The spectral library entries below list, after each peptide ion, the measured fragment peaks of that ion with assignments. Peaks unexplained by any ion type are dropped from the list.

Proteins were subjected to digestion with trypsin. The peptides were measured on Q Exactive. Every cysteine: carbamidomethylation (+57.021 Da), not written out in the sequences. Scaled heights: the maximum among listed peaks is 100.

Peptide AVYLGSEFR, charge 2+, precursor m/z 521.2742
102.056 ... 5 "imm(E)"
112.088 ... 3 "imm(R-NH3)"
120.081 ... 9 "imm(F)"
136.076 ... 100 "imm(Y)"
143.118 ... 37 "a2"
157.109 ... 1 "y1-H2O"
158.093 ... 8 "y1-NH3"
171.113 ... 15 "b2"
175.120 ... 14 "y1"
199.073 ... 1 "SE-H2O internal"
217.083 ... 1 "SE internal"
249.161 ... 17 "YL-CO internal"
256.094 ... 3 "GSE-H2O internal"
258.145 ... 1 "LGS internal"
274.105 ... 3 "GSE internal"
277.156 ... 2 "YL internal"
305.162 ... 7 "y2-NH3"
322.188 ... 20 "y2"
334.176 ... 6 "b3"
451.236 ... 1 "y3"
538.261 ... 2 "y4"
577.274 ... 1 "y5-H2O"
578.262 ... 4 "y5-NH3"
595.285 ... 52 "y5"
708.372 ... 31 "y6"
871.432 ... 33 "y7"
Posterior probability: 99%

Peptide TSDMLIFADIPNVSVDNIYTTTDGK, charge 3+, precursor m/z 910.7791
104.053 ... 8 "imm(M)"
120.081 ... 39 "imm(F)"
129.102 ... 13 "y1-H2O"
136.076 ... 30 "imm(Y)"
147.113 ... 8 "y1"
171.077 ... 11 "b2-H2O"
204.134 ... 32 "y2"
212.103 ... 100 "PN internal"
217.136 ... 6 "ML-CO internal"
219.113 ... 5 "FA internal"
227.176 ... 8 "LI internal"
230.079 ... 12 "DN internal"
233.165 ... 6 "IF-CO internal"
245.131 ... 9 "ML internal"
247.074 ... 8 "DM internal"
261.158 ... 12 "IF internal"
286.104 ... 19 "b3-H2O"
304.114 ... 61 "b3"
311.172 ... 29 "PNV internal"
319.161 ... 15 "y3"
334.141 ... 42 "FAD internal"
343.162 ... 7 "DNI internal"
360.159 ... 12 "DML internal"
407.158 ... 7 "a4"
420.209 ... 25 "y4"
435.153 ... 11 "b4"
521.254 ... 32 "y5"
530.224 ... 19 "b5-H2O"
548.235 ... 55 "b5"
622.301 ... 45 "y6"
785.367 ... 67 "y7"
1127.513 ... 15 "y10"
1313.609 ... 13 "y12"
Posterior probability: 99%

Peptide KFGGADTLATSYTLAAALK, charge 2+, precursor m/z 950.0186
101.108 ... 3 "a1"
115.087 ... 2 "AA-CO internal"
120.081 ... 13 "imm(F)"
129.103 ... 100 "y1-H2O"
130.086 ... 20 "y1-NH3"
136.076 ... 25 "imm(Y)"
143.082 ... 4 "AA internal"
147.113 ... 34 "y1"
157.134 ... 3 "LA-CO internal"
185.129 ... 9 "LA internal"
187.145 ... 3 "TL-CO internal"
197.129 ... 4 "TL-H2O internal"
214.119 ... 6 "AAA internal"
215.140 ... 12 "TL internal"
242.188 ... 5 "y2-H2O"
244.093 ... 2 "GAD internal"
256.165 ... 4 "LAA internal"
258.163 ... 3 "b2-H2O"
259.145 ... 4 "b2-NH3"
260.198 ... 25 "y2"
262.120 ... 3 "FGG internal"
276.172 ... 7 "b2"
286.177 ... 4 "TLA internal"
288.121 ... 3 "ADT internal"
301.115 ... 4 "GGAD internal"
327.203 ... 3 "LAAA internal"
331.236 ... 22 "y3"
390.210 ... 4 "b4"
402.273 ... 20 "y4"
461.250 ... 5 "b5"
473.309 ... 17 "y5"
576.277 ... 11 "b6"
648.821 ... 2 "b13-NH3(2+)"
677.325 ... 5 "b7"
687.442 ... 5 "y7"
704.863 ... 5 "b14-H2O(2+)"
740.379 ... 3 "b15-H2O(2+)"
762.412 ... 4 "a8"
772.398 ... 3 "b8-H2O"
790.409 ... 12 "b8"
861.441 ... 10 "b9"
937.538 ... 5 "y9"
962.490 ... 13 "b10"
1031.521 ... 17 "b11-H2O"
1038.575 ... 6 "y10"
1049.520 ... 5 "b11"
1109.612 ... 13 "y11"
1295.615 ... 47 "b13-H2O"
1313.622 ... 28 "b13"
1899.009 ... 14 "parent"
Posterior probability: 99%

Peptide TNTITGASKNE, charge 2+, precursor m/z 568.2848
198.087 ... 11 "b2-H2O"
199.072 ... 14 "b2-NH3"
216.098 ... 100 "b2"
262.105 ... 10 "y2"
299.136 ... 57 "b3-H2O"
317.146 ... 53 "b3"
390.198 ... 10 "y3"
477.229 ... 12 "y4"
605.291 ... 10 "y6"
706.334 ... 20 "y7"
Posterior probability: 99%

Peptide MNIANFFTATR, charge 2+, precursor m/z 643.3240
104.053 ... 85 "imm(M)"
120.081 ... 53 "imm(F)"
175.119 ... 19 "y1"
246.091 ... 99 "b2"
262.120 ... 9 "NF internal"
448.252 ... 17 "y4"
595.320 ... 34 "y5"
927.466 ... 100 "y8"
Posterior probability: 99%

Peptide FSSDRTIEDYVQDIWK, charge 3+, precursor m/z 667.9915
101.071 ... 2 "imm(Q)"
102.056 ... 1 "imm(E)"
120.081 ... 100 "imm(F)"
129.102 ... 5 "y1-H2O"
130.086 ... 4 "y1-NH3"
136.076 ... 19 "imm(Y)"
147.113 ... 7 "y1"
159.092 ... 18 "imm(W)"
207.113 ... 13 "a2"
217.097 ... 1 "b2-H2O"
228.135 ... 1 "VQ internal"
235.108 ... 3 "b2"
244.093 ... 7 "QD internal"
251.103 ... 2 "DY-CO internal"
279.096 ... 1 "DY internal"
300.171 ... 2 "IW internal"
315.179 ... 1 "y2-H2O"
316.166 ... 3 "y2-NH3"
333.193 ... 18 "y2"
357.177 ... 2 "QDI internal"
446.274 ... 1 "y3"
561.305 ... 2 "y4"
672.334 ... 3 "y5-NH3"
689.363 ... 4 "y5"
694.311 ... 2 "b6"
788.419 ... 2 "y6"
807.402 ... 2 "b7"
936.447 ... 2 "b8"
1051.472 ... 20 "b9"
1214.526 ... 2 "b10"
Posterior probability: 99%